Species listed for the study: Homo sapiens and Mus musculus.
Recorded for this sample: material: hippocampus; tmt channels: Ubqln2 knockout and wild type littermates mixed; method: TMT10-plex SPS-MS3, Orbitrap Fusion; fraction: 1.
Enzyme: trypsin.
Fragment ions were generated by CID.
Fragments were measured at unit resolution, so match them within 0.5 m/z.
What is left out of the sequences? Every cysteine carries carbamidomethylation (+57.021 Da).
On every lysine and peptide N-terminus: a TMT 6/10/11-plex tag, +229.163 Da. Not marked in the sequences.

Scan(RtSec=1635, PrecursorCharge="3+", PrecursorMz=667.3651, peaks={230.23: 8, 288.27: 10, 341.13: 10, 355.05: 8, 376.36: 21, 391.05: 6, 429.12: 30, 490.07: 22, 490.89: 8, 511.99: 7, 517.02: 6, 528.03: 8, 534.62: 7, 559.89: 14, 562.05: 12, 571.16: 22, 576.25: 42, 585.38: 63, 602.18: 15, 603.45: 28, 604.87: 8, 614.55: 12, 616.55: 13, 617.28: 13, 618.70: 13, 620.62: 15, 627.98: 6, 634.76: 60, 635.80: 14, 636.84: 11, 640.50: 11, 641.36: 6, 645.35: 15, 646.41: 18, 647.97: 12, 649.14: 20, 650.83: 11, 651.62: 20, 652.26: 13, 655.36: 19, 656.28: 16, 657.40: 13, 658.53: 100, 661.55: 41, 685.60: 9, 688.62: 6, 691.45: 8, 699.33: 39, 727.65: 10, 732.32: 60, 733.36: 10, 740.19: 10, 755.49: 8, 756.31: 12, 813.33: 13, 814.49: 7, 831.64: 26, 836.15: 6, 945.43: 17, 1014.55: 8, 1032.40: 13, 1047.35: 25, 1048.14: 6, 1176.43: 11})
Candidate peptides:
1. VSNGQTESHVELNK (prob. 99%)
Molecular formula: C79[13C]8H144N22[15N]2O29
From protein: Erythrocyte membrane protein band 4.1 like 1 (Epb41l1, E9PV14)
Position in protein: 675-688
Organism: Mus musculus
Residues the ladder does not order: V1-E7
Fragment annotation: {"b(9)(2+) or y(3)-H2O": 585.38, "y(4)": 732.32, "b(10)(2+)": 634.76, "b(9)-H2O(2+)": 576.25, "p-H2O(3+)": 661.55, "b(11)(2+)": 699.33, "y(3)": 603.45, "y(5)": 831.64, "y(1)": 376.36, "b(7)": 945.43, "b(8)": 1032.40, "b(13)(2+) or y(5)-H2O": 813.33, "b(12)(2+)": 756.31, "y(4) M+1": 733.36, "b(8)-H2O": 1014.55, "b(8)(2+)": 517.02}